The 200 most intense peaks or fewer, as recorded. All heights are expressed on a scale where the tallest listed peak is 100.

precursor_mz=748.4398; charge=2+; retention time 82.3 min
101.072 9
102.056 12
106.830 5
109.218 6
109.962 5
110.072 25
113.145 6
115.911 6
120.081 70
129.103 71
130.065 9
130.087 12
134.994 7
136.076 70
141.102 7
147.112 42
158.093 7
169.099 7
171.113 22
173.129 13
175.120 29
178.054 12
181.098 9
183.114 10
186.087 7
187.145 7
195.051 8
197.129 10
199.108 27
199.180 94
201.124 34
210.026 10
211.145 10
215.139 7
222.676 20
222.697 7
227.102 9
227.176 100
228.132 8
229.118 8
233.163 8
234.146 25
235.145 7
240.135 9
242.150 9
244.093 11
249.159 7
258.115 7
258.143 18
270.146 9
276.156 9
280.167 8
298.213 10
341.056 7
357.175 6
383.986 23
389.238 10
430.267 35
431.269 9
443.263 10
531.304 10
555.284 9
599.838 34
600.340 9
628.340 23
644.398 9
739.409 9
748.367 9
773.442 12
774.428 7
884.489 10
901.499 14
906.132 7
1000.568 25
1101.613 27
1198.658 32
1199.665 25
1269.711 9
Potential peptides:
1. ILAPTVQELAALEK	99%
Chemical formula: C68H118N16O21 | Mass error: -0.5 ppm | Matched intensity: 44% | Bond coverage: 10 of 13 | From protein: ATP-dependent RNA helicase DDX1 (DDX1, Q92499) | Precursor neutral mass: 1494.865 Da
Assigned peaks: b2 at 227.176, a2 at 199.180, y1-H2O at 129.103, y1 at 147.112, y11++ at 599.838, y11 at 1198.658, y10 at 1101.613, y9 at 1000.568, y11 isotope at 1199.665, y2-H2O at 258.143, y8 at 901.499, y1-NH3 at 130.087, y7 at 773.442, immonium E at 102.056, b3 at 298.213, y3 at 389.238, y2 at 276.156, int. APT at 270.146, immonium Q at 101.072, y6 at 644.398, y11++ isotope at 600.340, y12 at 1269.711, int. VQE at 357.175

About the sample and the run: Derived from Homo sapiens. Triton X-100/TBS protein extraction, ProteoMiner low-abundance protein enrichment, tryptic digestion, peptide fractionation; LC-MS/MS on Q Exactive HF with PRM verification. The sample: material: colon tissue; method: LC-MS/MS, Q Exactive HF. These are HCD spectra.